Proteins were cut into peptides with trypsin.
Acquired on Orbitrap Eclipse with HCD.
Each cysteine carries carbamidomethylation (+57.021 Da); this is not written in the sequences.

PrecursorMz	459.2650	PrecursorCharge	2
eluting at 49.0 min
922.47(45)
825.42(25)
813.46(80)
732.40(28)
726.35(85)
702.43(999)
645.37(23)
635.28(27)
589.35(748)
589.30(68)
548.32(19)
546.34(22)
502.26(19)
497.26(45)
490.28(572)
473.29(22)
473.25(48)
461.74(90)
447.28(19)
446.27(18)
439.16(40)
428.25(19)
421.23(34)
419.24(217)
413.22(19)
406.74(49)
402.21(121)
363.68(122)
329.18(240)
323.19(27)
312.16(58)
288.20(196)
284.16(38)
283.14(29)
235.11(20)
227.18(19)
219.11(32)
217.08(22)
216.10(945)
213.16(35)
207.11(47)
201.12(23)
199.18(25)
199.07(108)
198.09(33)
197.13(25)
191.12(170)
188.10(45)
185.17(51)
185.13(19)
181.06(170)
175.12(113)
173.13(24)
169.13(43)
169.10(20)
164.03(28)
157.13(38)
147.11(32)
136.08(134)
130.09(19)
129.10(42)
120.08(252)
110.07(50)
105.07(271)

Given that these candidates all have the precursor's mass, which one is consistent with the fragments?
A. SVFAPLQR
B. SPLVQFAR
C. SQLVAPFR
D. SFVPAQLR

(C)

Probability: 0.99
Assignments: 702.43 y6+, 216.10 b2+, 589.35 y5+, 490.28 y4+, 120.08 immonium F, 329.18 b3+, 419.24 y3+, 402.21 y3-NH3+, 175.12 y1+, 199.07 b2-NH3+, 813.46 y7-NH3+, 312.16 b3-NH3+, 185.17 int LV-CO, 473.25 y4-NH3+, 188.10 a2+, 213.16 int LV, 198.09 b2-H2O+, 169.10 int AP, 428.25 b4+
Likely also present: AFYAPVHADDLR, charge 3, m/z 458.90; its peaks: 219.11 b2+, 288.20 y2+, 589.30 y5+, 726.35 y6+, 825.42 y7+, 922.47 y8+